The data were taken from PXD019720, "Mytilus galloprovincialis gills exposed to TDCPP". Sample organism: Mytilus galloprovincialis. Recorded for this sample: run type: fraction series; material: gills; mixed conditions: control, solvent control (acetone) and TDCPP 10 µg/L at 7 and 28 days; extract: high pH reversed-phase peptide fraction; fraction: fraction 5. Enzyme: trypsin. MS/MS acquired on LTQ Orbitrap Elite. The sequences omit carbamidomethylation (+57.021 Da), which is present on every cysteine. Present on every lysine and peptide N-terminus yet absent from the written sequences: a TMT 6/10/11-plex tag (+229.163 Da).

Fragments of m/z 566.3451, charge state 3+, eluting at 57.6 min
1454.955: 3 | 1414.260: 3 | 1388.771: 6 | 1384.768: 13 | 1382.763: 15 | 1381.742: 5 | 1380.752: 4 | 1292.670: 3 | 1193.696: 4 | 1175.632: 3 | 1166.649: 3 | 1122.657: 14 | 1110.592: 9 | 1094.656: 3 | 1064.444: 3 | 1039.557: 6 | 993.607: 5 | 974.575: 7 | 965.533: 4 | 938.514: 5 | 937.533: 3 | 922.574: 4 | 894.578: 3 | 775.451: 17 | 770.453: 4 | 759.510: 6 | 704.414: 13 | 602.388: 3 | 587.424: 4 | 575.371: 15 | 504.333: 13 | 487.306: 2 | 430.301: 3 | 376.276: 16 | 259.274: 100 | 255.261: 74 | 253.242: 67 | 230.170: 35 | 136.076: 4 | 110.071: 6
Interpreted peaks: 376.276 (y1 +K); 504.333 (y2 +Q); 575.371 (y3 +A); 704.414 (y4 +E); 775.451 (y5 +A); 938.514 (y6 +Y); 1039.557 (y7 +T); 1110.592 (y8 +A); 587.424 (b1 +K); 759.510 (b3 +AT); 922.574 (b4 +Y); 993.607 (b5 +A); 1122.657 (b6 +E); 1193.696 (b7 +A); 487.306 (y2-NH3); 894.578 (a4); 1094.656 (a6); 136.076 (Imm-Y); 230.170 (intact tag)
Rank 1: KATYAEAQK 0.99
Mods: only the fixed ones
Formula: C68[13C]12H132N15[15N]3O21
Theoretical neutral mass: 1696.0128 Da
Precursor mass error: +0.4 ppm
Explained intensity: 35%
Backbone bonds with an ion: 8 of 8
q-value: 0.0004
Residues the ladder does not order: none